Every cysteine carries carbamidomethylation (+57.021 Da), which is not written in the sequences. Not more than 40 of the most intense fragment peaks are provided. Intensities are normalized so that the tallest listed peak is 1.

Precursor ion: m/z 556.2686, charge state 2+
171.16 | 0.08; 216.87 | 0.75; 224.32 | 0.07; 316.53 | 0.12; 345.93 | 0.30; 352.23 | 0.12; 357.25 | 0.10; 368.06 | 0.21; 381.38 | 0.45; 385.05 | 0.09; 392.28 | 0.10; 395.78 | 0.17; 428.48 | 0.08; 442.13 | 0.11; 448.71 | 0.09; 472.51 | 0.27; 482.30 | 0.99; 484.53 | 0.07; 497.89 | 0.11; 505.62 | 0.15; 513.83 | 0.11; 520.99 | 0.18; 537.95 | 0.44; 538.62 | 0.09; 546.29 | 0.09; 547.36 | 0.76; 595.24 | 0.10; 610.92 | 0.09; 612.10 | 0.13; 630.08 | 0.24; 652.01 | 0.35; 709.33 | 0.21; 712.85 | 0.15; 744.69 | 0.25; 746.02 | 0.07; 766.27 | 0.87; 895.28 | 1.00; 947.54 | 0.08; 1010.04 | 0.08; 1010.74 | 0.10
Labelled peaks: 381.38: y3 +SFK, 482.30: y4 +T, 595.24: y5 +I, 652.01: y6 +G, 709.33: y7 +G, 766.27: y8 +G, 895.28: y9 +E, 505.62: y10++ +D, 216.87: b2 +TD, 345.93: b3 +E, 630.08: b7, 385.05: b4-H2O, 442.13: b5-H2O, 612.10: b7-H2O, 547.36: precursor-H2O++
Top candidate: TDEGGGITSFK, probability 99%
Molecular formula: C47H74N12O19
Precursor error: +3.0 ppm
Matched intensity: 66%
Bond coverage: 8 of 10
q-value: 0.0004
Protein: 6-phosphogluconolactonase (C8U37_105129, A0A2T5IN36)
Protein positions: 60-70

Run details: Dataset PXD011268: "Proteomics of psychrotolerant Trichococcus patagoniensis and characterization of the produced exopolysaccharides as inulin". Organism(s): Trichococcus patagoniensis. The sample: strain: DSM 18806T; material: cells; treatment: growth at 0 °C; extract: French press lysate, in-gel tryptic digest; fraction: gel slice c. Digested with trypsin. The mass spectrometer used was LTQ Orbitrap, with CID as the fragmentation method. Fragment masses are of low resolution, good to about 0.5 m/z.